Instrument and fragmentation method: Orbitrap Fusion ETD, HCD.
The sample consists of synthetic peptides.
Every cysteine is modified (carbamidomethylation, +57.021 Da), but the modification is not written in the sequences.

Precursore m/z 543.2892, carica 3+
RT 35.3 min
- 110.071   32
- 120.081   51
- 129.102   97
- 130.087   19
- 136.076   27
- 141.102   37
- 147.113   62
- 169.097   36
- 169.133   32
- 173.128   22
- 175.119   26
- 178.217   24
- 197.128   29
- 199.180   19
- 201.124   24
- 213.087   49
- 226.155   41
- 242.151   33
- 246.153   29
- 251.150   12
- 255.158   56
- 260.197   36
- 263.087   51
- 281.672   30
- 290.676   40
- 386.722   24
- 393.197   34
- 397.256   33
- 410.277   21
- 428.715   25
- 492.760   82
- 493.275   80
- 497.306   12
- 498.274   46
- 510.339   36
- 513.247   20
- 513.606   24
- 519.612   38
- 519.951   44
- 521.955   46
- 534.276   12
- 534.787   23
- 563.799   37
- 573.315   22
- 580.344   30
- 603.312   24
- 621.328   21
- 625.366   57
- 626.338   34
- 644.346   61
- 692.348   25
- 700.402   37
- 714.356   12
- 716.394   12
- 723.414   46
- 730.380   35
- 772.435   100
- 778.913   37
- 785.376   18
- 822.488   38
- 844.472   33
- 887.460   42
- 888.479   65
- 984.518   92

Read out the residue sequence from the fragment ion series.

Charge 3+ and m/z 543.2892 put the neutral mass of the precursor at 1626.846 Da.

Beginning at water plus a proton (19.018), read the y ions from the C-terminus:
y1 147.113: +128.095 = K
y2 260.197: +113.084 = L/I
y3 397.256: +137.059 = H
y4 510.339: +113.083 = L/I
y5 625.366: +115.027 = D
y6 772.435: +147.069 = F
y7 887.460: +115.025 = D
y8 984.518: +97.058 = P
Last y ion to MH+: 643.34 = an unassigned stretch

b series | from N-terminus | start H+ (1.007):
b2 169.097: +168.090 = maybe A + P; order not shown
b4 410.277: +241.180 = maybe K + L/I; order not shown
b5 497.306: +87.029 = S
b6 644.346: +147.040 = M(+15.99)

Sequence with mass gaps: [gap 168.090][gap 241.180]SM(ox)PDFDLHLK. L is written for L/I.

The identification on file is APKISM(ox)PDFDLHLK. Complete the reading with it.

The gap of 168.090 is AP, calculated 168.090.
The gap of 241.180 is KI, calculated 241.179.
Total: 1626.844 Da calculated, 1626.846 Da from the precursor.

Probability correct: 0.99
Peak assignments: 147.113 [y1 +K]; 260.197 [y2 +L]; 397.256 [y3 +H]; 510.339 [y4 +L]; 625.366 [y5 +D]; 772.435 [y6 +F]; 386.722 [y6(2+)]; 887.460 [y7 +D]; 984.518 [y8 +P]; 492.760 [y8(2+)]; 730.380 [y12(2+)]; 778.913 [y13(2+) +P]; 519.612 [y13(3+)]; 169.097 [b2 +AP]; 410.277 [b4 +KI]; 497.306 [b5 +S]; 644.346 [b6 +M(ox)]; 428.715 [b8(2+) +PD]; 129.102 [y1-18]; 130.087 [y1-17]; 197.128 [b4-17(2+)]; 580.344 [b6-64]; 626.338 [b6-18]; 141.102 [a2]; 521.955 [parent-64(3+)]; 173.128 [int(IS-28)]; 201.124 [int(IS)]; 213.087 [int(PD)]; 226.155 [int(PK)]; 251.150 [int(LH)]; 513.247 [int(FDLH)]; 573.315 [int(PKISM(ox))]; 110.071 [imm(H)]; 120.081 [imm(F)]; 519.951 [y13(3+) 13C]